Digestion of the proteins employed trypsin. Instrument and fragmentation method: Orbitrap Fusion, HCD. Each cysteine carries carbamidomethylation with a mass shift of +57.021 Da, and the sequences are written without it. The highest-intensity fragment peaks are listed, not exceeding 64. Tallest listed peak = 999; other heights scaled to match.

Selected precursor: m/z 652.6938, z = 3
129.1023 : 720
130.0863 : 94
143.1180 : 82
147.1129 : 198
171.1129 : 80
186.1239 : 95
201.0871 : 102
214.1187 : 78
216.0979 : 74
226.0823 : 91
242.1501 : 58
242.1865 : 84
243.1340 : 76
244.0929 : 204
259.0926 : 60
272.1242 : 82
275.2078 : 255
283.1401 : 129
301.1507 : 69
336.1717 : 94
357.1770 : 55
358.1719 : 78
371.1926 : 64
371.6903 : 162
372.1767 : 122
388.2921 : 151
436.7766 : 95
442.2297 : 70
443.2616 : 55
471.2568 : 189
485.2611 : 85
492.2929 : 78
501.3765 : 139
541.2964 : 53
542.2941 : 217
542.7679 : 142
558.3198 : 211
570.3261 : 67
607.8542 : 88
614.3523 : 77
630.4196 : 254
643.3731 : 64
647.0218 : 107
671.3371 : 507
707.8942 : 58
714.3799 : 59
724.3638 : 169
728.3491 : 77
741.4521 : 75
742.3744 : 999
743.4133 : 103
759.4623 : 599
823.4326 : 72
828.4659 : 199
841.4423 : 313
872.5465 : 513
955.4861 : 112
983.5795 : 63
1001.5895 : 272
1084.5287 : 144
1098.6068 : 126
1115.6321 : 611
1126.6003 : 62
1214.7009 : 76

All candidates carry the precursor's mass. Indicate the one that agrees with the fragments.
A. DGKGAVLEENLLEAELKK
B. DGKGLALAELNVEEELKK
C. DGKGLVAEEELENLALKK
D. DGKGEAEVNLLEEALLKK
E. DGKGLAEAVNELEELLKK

Option E. Matched b and y ions stand at 7 for A, 11 for B, 10 for C, 9 for D and 30 for E.

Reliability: 99%
Marked peaks: 129.1023 y1-H2O+, 130.0863 y1-NH3+, 143.1180 int. GL-CO, 147.1129 y1+, 171.1129 int. GL, 186.1239 int. GK, 201.0871 int. AE, 214.1187 int. VN, 216.0979 int. NE-CO, 226.0823 int. NE-H2O, 242.1501 int. GLA, 242.1865 int. LK, 243.1340 int. EL, 244.0929 int. NE, 259.0926 int. EE, 272.1242 int. AEA, 275.2078 y2+, 283.1401 b3-H2O+, 301.1507 b3+, 336.1717 b7++, 357.1770 int. NEL, 358.1719 b4+, 371.1926 int. GLAE, 371.6903 b8++, 372.1767 int. ELE, 388.2921 y3+, 436.7766 y7++, 443.2616 a5+, 471.2568 b5+, 485.2611 int. LEEL, 492.2929 y8-H2O++, 501.3765 y4+, 542.2941 b6+, 542.7679 b11++, 558.3198 y9++, 607.8542 y10++, 614.3523 y17+++, 630.4196 y5+, 643.3731 y11++, 647.0218 precursor-NH3+++, 671.3371 b7+, 707.8942 y12++, 714.3799 a8+, 724.3638 b8-H2O+, 728.3491 b14++, 741.4521 y6-H2O+, 742.3744 b8+, 743.4133 y13++, 759.4623 y6+, 823.4326 b9-H2O+, 828.4659 y15++, 841.4423 b9+, 872.5465 y7+, 955.4861 b10+, 983.5795 y8-H2O+, 1001.5895 y8+, 1084.5287 b11+, 1098.6068 y9-NH3+, 1115.6321 y9+, 1214.7009 y10+